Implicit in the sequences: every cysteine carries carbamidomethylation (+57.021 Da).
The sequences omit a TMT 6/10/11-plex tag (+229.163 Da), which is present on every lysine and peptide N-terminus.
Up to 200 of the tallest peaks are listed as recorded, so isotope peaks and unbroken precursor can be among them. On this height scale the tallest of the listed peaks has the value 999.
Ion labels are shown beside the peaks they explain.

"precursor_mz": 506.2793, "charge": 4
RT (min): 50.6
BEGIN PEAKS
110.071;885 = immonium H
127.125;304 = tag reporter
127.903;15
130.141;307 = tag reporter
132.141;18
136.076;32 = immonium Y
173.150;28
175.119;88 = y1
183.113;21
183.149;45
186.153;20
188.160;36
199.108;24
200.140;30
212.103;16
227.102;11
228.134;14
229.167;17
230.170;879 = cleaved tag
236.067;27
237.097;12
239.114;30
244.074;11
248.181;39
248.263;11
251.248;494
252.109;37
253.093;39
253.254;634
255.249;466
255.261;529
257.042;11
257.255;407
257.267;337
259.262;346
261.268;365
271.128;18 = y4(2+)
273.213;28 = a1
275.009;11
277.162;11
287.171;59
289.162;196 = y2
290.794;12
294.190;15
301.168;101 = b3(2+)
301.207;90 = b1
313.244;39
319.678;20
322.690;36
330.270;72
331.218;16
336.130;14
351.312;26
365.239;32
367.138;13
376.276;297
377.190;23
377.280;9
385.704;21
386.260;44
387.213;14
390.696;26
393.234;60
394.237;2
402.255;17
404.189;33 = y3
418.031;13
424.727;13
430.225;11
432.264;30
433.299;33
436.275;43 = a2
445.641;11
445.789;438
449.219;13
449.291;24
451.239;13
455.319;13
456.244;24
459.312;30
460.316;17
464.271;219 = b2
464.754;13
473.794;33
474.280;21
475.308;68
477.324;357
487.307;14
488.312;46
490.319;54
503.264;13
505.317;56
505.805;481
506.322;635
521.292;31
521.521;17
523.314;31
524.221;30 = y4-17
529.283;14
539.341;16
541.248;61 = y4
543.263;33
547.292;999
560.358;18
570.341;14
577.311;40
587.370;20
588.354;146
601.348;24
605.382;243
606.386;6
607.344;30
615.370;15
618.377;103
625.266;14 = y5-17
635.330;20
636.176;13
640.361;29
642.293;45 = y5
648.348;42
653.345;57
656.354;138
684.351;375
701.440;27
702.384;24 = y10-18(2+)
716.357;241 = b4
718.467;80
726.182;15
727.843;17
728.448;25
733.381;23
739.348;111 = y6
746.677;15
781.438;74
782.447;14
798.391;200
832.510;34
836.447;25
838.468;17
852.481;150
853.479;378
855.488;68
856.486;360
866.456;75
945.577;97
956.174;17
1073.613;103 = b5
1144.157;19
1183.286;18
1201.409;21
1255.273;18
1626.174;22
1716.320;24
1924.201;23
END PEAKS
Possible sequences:
#1 AYHDKPLPTHDNR 99%
Elemental formula: C84[13C]8H142N24[15N]2O25
Mass error: +1.6 ppm
Intensity explained: 25%
Cleavages seen: 11 of 12
Organism: Mytilus galloprovincialis
Precursor neutral mass: 2021.088 Da
Order not fixed by the main ion series: P6-L7

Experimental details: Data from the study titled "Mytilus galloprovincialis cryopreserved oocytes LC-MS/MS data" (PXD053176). The material is from Mytilus galloprovincialis. Sample conditions: material: oocytes; multiplexed conditions: seawater control, DMSO 1.5 M, ethylene glycol 1.5 M, each cryoprotectant with flash freezing or monitored slow freezing; fraction: 4. The proteins had been digested by trypsin. Spectrometer: LTQ Orbitrap Elite.